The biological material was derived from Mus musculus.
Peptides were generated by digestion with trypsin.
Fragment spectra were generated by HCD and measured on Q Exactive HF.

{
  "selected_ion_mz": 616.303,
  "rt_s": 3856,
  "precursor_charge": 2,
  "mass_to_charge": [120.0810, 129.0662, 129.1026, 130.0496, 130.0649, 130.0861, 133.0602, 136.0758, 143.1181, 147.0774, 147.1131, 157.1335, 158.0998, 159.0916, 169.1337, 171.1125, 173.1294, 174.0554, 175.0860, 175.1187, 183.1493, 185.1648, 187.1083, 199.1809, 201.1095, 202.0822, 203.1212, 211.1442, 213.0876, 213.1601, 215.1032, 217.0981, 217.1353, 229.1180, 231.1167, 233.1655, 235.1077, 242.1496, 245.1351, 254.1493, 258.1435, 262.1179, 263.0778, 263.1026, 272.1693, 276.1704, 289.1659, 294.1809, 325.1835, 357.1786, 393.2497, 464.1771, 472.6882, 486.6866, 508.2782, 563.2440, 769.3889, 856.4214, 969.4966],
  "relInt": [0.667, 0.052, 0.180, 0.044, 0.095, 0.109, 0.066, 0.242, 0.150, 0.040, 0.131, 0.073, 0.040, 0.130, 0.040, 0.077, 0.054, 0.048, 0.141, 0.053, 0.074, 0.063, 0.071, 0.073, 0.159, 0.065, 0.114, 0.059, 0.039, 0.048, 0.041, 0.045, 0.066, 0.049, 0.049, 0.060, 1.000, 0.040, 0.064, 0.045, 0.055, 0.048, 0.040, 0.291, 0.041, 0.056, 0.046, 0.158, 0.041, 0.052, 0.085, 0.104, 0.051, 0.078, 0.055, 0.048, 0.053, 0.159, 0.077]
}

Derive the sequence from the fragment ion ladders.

The precursor at m/z 616.303, charge 2+, has a neutral mass of 1230.591 Da.

y ions: C-terminus first, starting mass water plus a proton (19.018):
y1 147.1131: +128.0953 = K
y2 294.1809: +147.0678 = F
y3 393.2497: +99.0688 = V
y4 508.2782: +115.0285 = D
y6 769.3889: +261.1107 = possibly F + N
y7 856.4214: +87.0325 = S
y8 969.4966: +113.0752 = L/I
The last y ion falls 262.10 short of MH+, which corresponds to possibly D + F

Sequence with mass gaps: (262.10 Da)LS(261.1107 Da)DVFK. Each L may be isoleucine.

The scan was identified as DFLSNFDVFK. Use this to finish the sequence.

- DF: calculated 262.095, observed 262.10
- NF: calculated 261.111, observed 261.1107
Total: 1230.592 Da calculated, 1230.591 Da from the precursor.

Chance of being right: 0.99
Annotated peaks: 120.0810: immonium F; 129.1026: y1-18; 130.0861: y1-17; 147.1131: y1; 187.1083: int(DV-28); 202.0822: int(SN); 215.1032: int(DV); 235.1077: a2; 262.1179: int(NF); 263.1026: b2; 276.1704: y2-18; 294.1809: y2; 393.2497: y3; 464.1771: int(SNFD); 508.2782: y4; 769.3889: y6; 856.4214: y7; 969.4966: y8